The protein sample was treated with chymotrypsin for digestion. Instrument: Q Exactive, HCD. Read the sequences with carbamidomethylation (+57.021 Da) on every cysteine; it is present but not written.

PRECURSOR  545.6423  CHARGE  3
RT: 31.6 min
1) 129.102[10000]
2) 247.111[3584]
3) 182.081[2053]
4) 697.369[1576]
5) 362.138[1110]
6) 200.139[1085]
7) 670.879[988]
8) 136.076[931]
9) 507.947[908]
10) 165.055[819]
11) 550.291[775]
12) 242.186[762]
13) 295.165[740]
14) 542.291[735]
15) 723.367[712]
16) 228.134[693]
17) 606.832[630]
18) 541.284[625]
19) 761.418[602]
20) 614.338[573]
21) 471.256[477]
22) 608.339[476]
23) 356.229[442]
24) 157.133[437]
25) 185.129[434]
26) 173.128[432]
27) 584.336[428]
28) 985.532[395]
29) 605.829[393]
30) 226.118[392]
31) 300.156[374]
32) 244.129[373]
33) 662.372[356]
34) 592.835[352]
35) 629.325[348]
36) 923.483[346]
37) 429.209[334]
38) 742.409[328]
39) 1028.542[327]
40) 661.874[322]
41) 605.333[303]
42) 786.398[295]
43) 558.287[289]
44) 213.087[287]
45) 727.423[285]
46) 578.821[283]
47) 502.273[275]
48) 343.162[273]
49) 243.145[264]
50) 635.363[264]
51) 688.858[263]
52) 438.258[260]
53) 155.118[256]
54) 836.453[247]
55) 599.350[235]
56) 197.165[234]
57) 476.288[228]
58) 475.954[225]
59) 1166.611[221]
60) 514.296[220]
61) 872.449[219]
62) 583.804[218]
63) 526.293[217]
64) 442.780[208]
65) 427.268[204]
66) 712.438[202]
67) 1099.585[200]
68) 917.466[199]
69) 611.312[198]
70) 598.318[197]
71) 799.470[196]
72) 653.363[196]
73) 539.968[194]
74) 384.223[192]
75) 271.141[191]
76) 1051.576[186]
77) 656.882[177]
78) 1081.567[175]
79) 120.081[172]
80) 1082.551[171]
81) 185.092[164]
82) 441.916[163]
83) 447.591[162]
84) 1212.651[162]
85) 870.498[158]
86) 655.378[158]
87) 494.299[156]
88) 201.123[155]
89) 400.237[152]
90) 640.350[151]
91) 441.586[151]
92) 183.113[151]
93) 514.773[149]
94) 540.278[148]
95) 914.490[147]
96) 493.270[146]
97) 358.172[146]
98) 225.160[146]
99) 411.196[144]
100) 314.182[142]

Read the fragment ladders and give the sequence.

Neutral precursor mass: 1633.905 Da, from m/z 545.6423 at charge 3+.

Here is the y series, read from the C-terminus and starting from water plus a proton (19.018):
y1 182.081: +163.063 = Y
y2 295.165: +113.084 = L/I
y4 494.299: +199.134 = a gap (could be A + K, in either order)
y5 608.339: +114.040 = N
y6 723.367: +115.028 = D
y7 836.453: +113.086 = L/I
y8 923.483: +87.030 = S
y9 1051.576: +128.093 = K
y10 1166.611: +115.035 = D
Remainder from the last y ion to MH+: 468.30 = a gap, left open

From a start of one proton (1.007), the b ions read from the N-terminal end:
b2 242.186: +241.179 = a gap (could be K + L/I, in either order)
b3 356.229: +114.043 = N
b5 584.336: +228.107 = a gap (could be D + L/I, or E + V, or M + P, in either order)
b6 712.438: +128.102 = K
b7 799.470: +87.032 = S

From b 356.229, y 1166.611 and the neutral mass: 113.08 = L/I

That gives [241.179]NLDKSLDN[199.134]LY; these steps do not settle the rest. L is written for L/I.

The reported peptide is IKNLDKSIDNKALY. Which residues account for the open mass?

IK accounts for the 241.179 gap (calc. 241.179).
KA accounts for the 199.134 gap (calc. 199.132).
The peptide's calculated mass is 1633.904 Da.

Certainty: very high
Annotation: {"136.076": "immonium Y", "182.081": "y1", "225.160": "b2-17", "242.186": "b2", "295.165": "y2", "314.182": "int(NKA)", "343.162": "int(NLD)", "356.229": "b3", "358.172": "int(DNK)", "400.237": "b7^2+", "427.268": "int(NKAL)", "429.209": "int(DNKA)", "471.256": "int(KNLD)", "476.288": "y4-18", "494.299": "y4", "507.947": "y13^3+", "514.296": "b9^2+", "526.293": "y9^2+", "539.968": "precursor-17^3+", "583.804": "y10^2+", "584.336": "b5", "608.339": "y5", "635.363": "b11^2+", "640.350": "y11^2+", "661.874": "b12-18^2+", "662.372": "b12-17^2+", "670.879": "b12^2+", "688.858": "y12-17^2+", "697.369": "y12^2+", "712.438": "b6", "723.367": "y6", "727.423": "b13^2+", "761.418": "y13^2+", "799.470": "b7", "836.453": "y7", "923.483": "y8", "1051.576": "y9", "1166.611": "y10"}